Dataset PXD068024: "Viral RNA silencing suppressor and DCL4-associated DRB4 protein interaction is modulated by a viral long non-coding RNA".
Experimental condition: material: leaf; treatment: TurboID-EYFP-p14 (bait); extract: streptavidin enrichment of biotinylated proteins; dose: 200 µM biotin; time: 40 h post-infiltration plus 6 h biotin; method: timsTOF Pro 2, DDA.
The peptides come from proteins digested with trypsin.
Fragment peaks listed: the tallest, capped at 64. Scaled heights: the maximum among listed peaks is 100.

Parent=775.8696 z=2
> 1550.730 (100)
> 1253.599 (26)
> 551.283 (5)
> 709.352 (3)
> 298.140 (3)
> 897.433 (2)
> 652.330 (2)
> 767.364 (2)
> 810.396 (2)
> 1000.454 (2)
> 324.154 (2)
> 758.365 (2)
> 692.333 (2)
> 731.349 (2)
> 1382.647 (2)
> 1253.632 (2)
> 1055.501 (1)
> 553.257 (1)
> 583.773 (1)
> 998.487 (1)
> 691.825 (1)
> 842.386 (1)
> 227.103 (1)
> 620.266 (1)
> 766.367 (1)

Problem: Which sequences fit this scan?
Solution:
- APEPTGTSTGTPSYGK (high)

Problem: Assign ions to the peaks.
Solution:
b3 298.140
int PEP 324.154
y5 551.283
b6 553.257
y6 652.330
y14^2+ 691.825
y7-NH3 692.333
y7 709.352
y15-H2O^2+ 731.349
precursor-NH3^2+ 767.364
y8 810.396
b9 842.386
y9 897.433
y10 998.487
b11 1000.454
y11 1055.501
y13 1253.599
y14 1382.647
precursor 1550.730